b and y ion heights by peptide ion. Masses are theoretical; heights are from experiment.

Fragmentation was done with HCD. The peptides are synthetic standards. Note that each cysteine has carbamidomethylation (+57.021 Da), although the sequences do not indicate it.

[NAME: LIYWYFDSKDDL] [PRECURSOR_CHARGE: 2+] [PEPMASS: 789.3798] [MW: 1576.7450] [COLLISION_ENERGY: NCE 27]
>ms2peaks
add_peak(132.102, 7) <y_1>
add_peak(227.175, 84) <b_2>
add_peak(247.129, 4) <y_2>
add_peak(390.239, 47) <b_3>
add_peak(490.251, 13) <y_4>
add_peak(576.318, 16) <b_4>
add_peak(577.283, 26) <y_5>
add_peak(594.764, 3) <y_9++>
add_peak(676.296, 13) <y_10++>
add_peak(692.310, 25) <y_6>
add_peak(739.381, 8) <b_5>
add_peak(839.378, 63) <y_7>
add_peak(886.450, 2) <b_6>
add_peak(1002.441, 100) <y_8>
add_peak(1188.521, 59) <y_9>
add_peak(1351.584, 67) <y_10>
add_peak(1446.658, 5) <b_11>
add_peak(1464.668, 5) <y_11>
END

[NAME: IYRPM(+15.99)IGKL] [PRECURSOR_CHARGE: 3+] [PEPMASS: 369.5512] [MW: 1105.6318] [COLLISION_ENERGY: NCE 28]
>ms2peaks
add_peak(132.102, 11) <y_1>
add_peak(217.132, 2) <b_3++>
add_peak(260.197, 12) <y_2>
add_peak(317.218, 9) <y_3>
add_peak(337.699, 3) <y_6++>
add_peak(339.176, 3) <b_5++>
add_peak(415.749, 16) <y_7++>
add_peak(430.302, 4) <y_4>
add_peak(433.256, 2) <b_3>
add_peak(488.276, 10) <b_8++>
add_peak(497.281, 100) <y_8++>
add_peak(674.391, 10) <y_6>
add_peak(677.344, 20) <b_5>
add_peak(847.449, 2) <b_7>
END

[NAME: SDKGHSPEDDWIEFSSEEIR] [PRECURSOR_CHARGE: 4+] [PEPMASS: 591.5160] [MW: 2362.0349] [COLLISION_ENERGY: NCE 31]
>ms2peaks
add_peak(175.119, 25) <y_1>
add_peak(203.066, 3) <b_2>
add_peak(288.203, 32) <y_2>
add_peak(317.164, 3) <y_5++>
add_peak(355.167, 3) <b_7++>
add_peak(360.680, 3) <y_6++>
add_peak(417.246, 22) <y_3>
add_peak(418.839, 2) <b_11+++>
add_peak(434.214, 3) <y_7++>
add_peak(477.202, 6) <b_9++>
add_peak(525.242, 10) <b_5>
add_peak(534.715, 34) <b_10++>
add_peak(546.288, 26) <y_4>
add_peak(612.274, 11) <b_6>
add_peak(627.755, 98) <b_11++>
add_peak(633.320, 67) <y_5>
add_peak(678.301, 2) <y_17+++>
add_peak(684.297, 39) <b_12++>
add_peak(720.352, 100) <y_6>
add_peak(748.818, 29) <b_13++>
add_peak(838.369, 3) <b_8>
add_peak(867.421, 70) <y_7>
add_peak(953.396, 3) <b_9>
add_peak(996.463, 35) <y_8>
add_peak(1068.423, 15) <b_10>
add_peak(1254.502, 8) <b_11>
END

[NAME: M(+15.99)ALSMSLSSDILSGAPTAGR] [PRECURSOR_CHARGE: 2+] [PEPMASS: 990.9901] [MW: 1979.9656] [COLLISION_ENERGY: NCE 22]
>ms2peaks
add_peak(175.119, 2) <y_1>
add_peak(219.080, 12) <b_2>
add_peak(232.140, 12) <y_2>
add_peak(303.178, 6) <y_3>
add_peak(332.164, 23) <b_3>
add_peak(419.196, 9) <b_4>
add_peak(501.278, 100) <y_5>
add_peak(550.236, 7) <b_5>
add_peak(572.315, 9) <y_6>
add_peak(629.337, 36) <y_7>
add_peak(637.268, 9) <b_6>
add_peak(716.369, 52) <y_8>
add_peak(750.352, 11) <b_7>
add_peak(829.453, 34) <y_9>
add_peak(837.384, 8) <b_8>
add_peak(881.954, 6) <y_18++>
add_peak(942.537, 10) <y_10>
add_peak(1039.443, 10) <b_10>
add_peak(1057.564, 15) <y_11>
add_peak(1144.596, 28) <y_12>
add_peak(1152.527, 14) <b_11>
add_peak(1231.628, 62) <y_13>
add_peak(1265.612, 21) <b_12>
add_peak(1344.712, 19) <y_14>
add_peak(1352.644, 9) <b_13>
add_peak(1409.665, 2) <b_14>
add_peak(1431.744, 35) <y_15>
add_peak(1480.702, 39) <b_15>
add_peak(1562.784, 12) <y_16>
add_peak(1649.816, 26) <y_17>
add_peak(1749.840, 5) <b_18>
add_peak(1762.900, 2) <y_18>
END

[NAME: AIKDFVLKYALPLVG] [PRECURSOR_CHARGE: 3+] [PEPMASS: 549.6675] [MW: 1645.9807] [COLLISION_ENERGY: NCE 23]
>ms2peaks
add_peak(175.108, 28) <y_2>
add_peak(185.128, 3) <b_2>
add_peak(385.245, 4) <y_4>
add_peak(539.818, 1) <b_9++>
add_peak(575.337, 5) <b_10++>
add_peak(631.879, 58) <b_11++>
add_peak(674.387, 5) <b_6>
add_peak(680.405, 24) <b_12++>
add_peak(736.947, 100) <b_13++>
add_peak(787.471, 7) <b_7>
add_peak(788.479, 2) <y_14++>
add_peak(1262.751, 2) <b_11>
END

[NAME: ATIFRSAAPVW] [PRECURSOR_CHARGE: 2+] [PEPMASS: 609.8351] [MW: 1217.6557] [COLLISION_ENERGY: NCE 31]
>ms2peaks
add_peak(173.092, 5) <b_2>
add_peak(205.097, 55) <y_1>
add_peak(286.176, 2) <b_3>
add_peak(304.166, 7) <y_2>
add_peak(374.211, 3) <b_7++>
add_peak(401.218, 22) <y_3>
add_peak(409.730, 7) <b_8++>
add_peak(458.256, 14) <b_9++>
add_peak(472.255, 5) <y_4>
add_peak(589.346, 6) <b_5>
add_peak(676.378, 3) <b_6>
add_peak(747.415, 16) <b_7>
add_peak(786.426, 3) <y_7>
add_peak(818.452, 100) <b_8>
add_peak(915.505, 3) <b_9>
add_peak(933.494, 10) <y_8>
add_peak(1014.573, 78) <b_10>
add_peak(1046.578, 6) <y_9>
END

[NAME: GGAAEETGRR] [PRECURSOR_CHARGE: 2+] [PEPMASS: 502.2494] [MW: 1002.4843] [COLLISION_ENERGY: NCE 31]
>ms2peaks
add_peak(175.119, 100) <y_1>
add_peak(186.087, 46) <b_3>
add_peak(257.124, 28) <b_4>
add_peak(309.670, 35) <y_5++>
add_peak(374.191, 18) <y_6++>
add_peak(388.242, 14) <y_3>
add_peak(409.709, 26) <y_7++>
add_peak(445.228, 28) <y_8++>
add_peak(473.739, 19) <y_9++>
add_peak(489.289, 23) <y_4>
add_peak(618.332, 16) <y_5>
add_peak(747.374, 13) <y_6>
add_peak(829.380, 28) <b_9>
END

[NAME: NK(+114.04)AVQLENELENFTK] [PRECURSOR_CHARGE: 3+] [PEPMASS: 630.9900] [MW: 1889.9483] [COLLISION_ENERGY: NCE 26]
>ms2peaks
add_peak(147.113, 12) <y_1>
add_peak(248.160, 17) <y_2>
add_peak(264.150, 4) <b_4++>
add_peak(319.661, 6) <y_5++>
add_peak(328.180, 29) <b_5++>
add_peak(357.188, 43) <b_2>
add_peak(376.203, 13) <y_6++>
add_peak(384.722, 20) <b_6++>
add_peak(395.229, 13) <y_3>
add_peak(428.225, 23) <b_3>
add_peak(440.724, 6) <y_7++>
add_peak(449.243, 19) <b_7++>
add_peak(497.746, 18) <y_8++>
add_peak(506.265, 12) <b_8++>
add_peak(509.272, 36) <y_4>
add_peak(527.294, 38) <b_4>
add_peak(562.267, 12) <y_9++>
add_peak(570.786, 38) <b_9++>
add_peak(618.809, 9) <y_10++>
add_peak(627.328, 5) <b_10++>
add_peak(638.314, 98) <y_5>
add_peak(655.352, 90) <b_5>
add_peak(682.838, 7) <y_11++>
add_peak(691.849, 1) <b_11++>
add_peak(732.372, 3) <y_12++>
add_peak(751.398, 100) <y_6>
add_peak(767.891, 2) <y_13++>
add_peak(768.436, 52) <b_6>
add_peak(822.405, 2) <b_13++>
add_peak(872.929, 2) <b_14++>
add_peak(880.441, 41) <y_7>
add_peak(888.960, 2) <y_14++>
add_peak(897.479, 28) <b_7>
add_peak(994.484, 85) <y_8>
add_peak(1011.522, 6) <b_8>
add_peak(1123.527, 21) <y_9>
add_peak(1140.564, 9) <b_9>
add_peak(1236.611, 7) <y_10>
END

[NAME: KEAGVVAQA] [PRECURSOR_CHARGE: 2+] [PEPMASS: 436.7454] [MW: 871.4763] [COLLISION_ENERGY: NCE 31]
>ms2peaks
add_peak(218.114, 16) <y_2>
add_peak(258.145, 8) <b_2>
add_peak(289.151, 7) <y_3>
add_peak(292.674, 4) <b_6++>
add_peak(328.192, 4) <b_7++>
add_peak(329.182, 12) <b_3>
add_peak(485.272, 81) <b_5>
add_peak(584.340, 100) <b_6>
add_peak(655.377, 37) <b_7>
add_peak(783.436, 3) <b_8>
END